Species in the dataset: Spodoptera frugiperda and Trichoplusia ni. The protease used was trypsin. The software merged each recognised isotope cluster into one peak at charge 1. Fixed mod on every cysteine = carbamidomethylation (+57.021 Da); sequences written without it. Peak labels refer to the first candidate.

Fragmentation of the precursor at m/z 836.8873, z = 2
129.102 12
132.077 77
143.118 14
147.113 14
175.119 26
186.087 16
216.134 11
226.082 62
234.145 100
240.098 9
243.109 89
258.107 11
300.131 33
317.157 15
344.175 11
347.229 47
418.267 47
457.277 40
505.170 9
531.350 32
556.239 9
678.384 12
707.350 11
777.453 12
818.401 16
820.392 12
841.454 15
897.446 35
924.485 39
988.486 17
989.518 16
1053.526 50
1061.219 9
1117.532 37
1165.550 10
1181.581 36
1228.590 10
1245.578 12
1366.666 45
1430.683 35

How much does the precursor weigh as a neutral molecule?
It comes to 1671.760 Da, via (m/z − 1.00728) × 2.

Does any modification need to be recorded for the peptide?
Yes. Present: oxidation on M7 and oxidation on M9.

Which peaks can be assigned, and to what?
y1-H2O (129.10); y1 (147.11); internal-QG (186.09); y2-H2O (216.13); b2-NH3 (226.08); y2 (234.15); internal-QE-H2O (240.10); b2 (243.11); internal-QE (258.11); b3 (300.13); y3 (347.23); y4 (418.27); y5 (531.35); b5 (556.24); y6 (678.38); y7-CH4SO (777.45); y7 (841.45); y8-CH4SO (924.49); y8 (988.49); y9-CH4SO (1053.53); y9 (1117.53); y10-CH4SO (1181.58); y10 (1245.58); y12-CH4SO (1366.67); y12 (1430.68)

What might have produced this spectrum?
#1 NQGQQEM(ox)YM(ox)LAISK	0.99

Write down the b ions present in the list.
b2, b3 and b5.

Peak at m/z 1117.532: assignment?
The signal at m/z 1117.532 corresponds to y9, namely the last 9 residues (EMYMLAISK), charge 1+.

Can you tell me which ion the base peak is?
The signal at m/z 234.145 is annotated y2: the last 2 residues (SK), charge 1+.

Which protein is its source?
Actin-related protein 2/3 complex subunit 3 (LOC118274446, D2Y5V5, Spodoptera frugiperda), residues 89 to 102 (shared; other genes: 1).